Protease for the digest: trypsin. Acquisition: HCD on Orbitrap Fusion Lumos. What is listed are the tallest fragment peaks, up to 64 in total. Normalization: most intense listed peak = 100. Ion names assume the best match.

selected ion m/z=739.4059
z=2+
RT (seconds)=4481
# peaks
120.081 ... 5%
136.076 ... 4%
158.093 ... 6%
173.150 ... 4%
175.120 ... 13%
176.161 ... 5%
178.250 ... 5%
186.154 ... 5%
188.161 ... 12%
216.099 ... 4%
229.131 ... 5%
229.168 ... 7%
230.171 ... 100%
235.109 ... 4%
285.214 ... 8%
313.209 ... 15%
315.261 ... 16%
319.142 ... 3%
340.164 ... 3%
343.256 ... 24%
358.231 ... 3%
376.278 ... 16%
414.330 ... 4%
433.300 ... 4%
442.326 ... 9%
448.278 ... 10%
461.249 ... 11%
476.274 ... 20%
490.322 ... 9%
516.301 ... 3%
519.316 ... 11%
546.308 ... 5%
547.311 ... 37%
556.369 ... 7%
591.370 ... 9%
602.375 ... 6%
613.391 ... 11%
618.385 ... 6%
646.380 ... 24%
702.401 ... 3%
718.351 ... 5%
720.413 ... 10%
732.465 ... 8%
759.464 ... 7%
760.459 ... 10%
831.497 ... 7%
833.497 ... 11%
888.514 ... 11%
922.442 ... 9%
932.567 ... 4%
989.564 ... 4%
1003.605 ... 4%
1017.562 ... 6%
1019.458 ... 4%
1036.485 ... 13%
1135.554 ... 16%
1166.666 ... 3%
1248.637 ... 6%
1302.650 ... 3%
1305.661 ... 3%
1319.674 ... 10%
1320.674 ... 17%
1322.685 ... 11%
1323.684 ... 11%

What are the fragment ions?
imm(F) (120.081), y1-NH3 (158.093), y1 (175.120), y2-NH3 (229.131), intact tag (230.171), a1 (315.261), int(NGF) (319.142), b1 (343.256), a2 (414.330), b2 (442.326), y4 (461.249), b3 (556.369), b4 (613.391), y7 (718.351), a5 (732.465), b5 (760.459), b6 (831.497), b7 (888.514), y9 (922.442), a8 (989.564), b8 (1017.562), y10-NH3 (1019.458), y10 (1036.485), y11 (1135.554)

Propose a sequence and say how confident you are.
{"[+229.1629]-LVNGFAGESQAR": "very strong, 99%"}

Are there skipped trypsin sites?
No, none.

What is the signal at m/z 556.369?
m/z: 556.369 | Ion: b3 | Description: the first 3 residues (LVN), charge 1+

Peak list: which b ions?
b1, b2, b3, b4, b5, b6, b7 and b8.

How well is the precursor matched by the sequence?
The computed m/z is 739.4017; the error is therefore +5.7 ppm.